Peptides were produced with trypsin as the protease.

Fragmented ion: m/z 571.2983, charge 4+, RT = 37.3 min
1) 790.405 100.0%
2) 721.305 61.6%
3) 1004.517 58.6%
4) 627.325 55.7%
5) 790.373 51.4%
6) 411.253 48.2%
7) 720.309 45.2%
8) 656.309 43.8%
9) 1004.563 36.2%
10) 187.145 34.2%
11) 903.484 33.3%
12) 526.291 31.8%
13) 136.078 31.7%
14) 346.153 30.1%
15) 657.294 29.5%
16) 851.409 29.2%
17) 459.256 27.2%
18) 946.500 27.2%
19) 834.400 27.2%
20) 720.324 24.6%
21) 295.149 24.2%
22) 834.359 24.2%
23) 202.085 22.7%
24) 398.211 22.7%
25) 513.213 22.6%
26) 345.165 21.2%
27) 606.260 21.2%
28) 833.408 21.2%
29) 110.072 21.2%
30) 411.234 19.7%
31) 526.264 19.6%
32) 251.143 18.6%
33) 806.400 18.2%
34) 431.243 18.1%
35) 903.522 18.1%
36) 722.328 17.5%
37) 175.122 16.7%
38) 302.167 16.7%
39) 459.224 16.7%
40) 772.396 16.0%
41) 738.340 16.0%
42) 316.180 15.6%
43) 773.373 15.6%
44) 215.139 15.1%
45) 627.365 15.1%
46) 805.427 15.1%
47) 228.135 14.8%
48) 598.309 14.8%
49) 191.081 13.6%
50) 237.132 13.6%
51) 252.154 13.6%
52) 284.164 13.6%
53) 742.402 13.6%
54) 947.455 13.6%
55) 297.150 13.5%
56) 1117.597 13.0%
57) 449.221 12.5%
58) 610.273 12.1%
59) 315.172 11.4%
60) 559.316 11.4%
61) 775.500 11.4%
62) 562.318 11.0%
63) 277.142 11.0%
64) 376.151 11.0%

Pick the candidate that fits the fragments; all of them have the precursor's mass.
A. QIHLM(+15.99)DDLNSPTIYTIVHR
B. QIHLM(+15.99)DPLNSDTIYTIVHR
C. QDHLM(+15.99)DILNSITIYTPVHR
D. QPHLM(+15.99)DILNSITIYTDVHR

D, i.e. QPHLM(+15.99)DILNSITIYTDVHR. Matched ions (b and y): 2 for A, 4 for B, 4 for C and 9 for D.

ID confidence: 99%
Peak assignments:
m/z 110.072: Imm-H
m/z 136.078: Imm-Y
m/z 175.122: y_1
m/z 187.145: internal IT-28
m/z 215.139: internal IT
m/z 228.135: internal LN
m/z 295.149: y_2-17
m/z 345.165: b_3-18
m/z 346.153: b_3-17
m/z 376.151: internal LM(+15.99)D
m/z 411.253: y_3
m/z 513.213: internal HLM(+15.99)D
m/z 526.264: y_4
m/z 606.260: b_5-17
m/z 627.325: y_5
m/z 720.309: b_6-18
m/z 721.305: b_6-17
m/z 790.373: y_6
m/z 833.408: b_7-18
m/z 851.409: b_7
m/z 903.484: y_7
m/z 946.500: b_8-18
m/z 947.455: b_8-17
m/z 1004.517: y_8
m/z 1117.597: y_9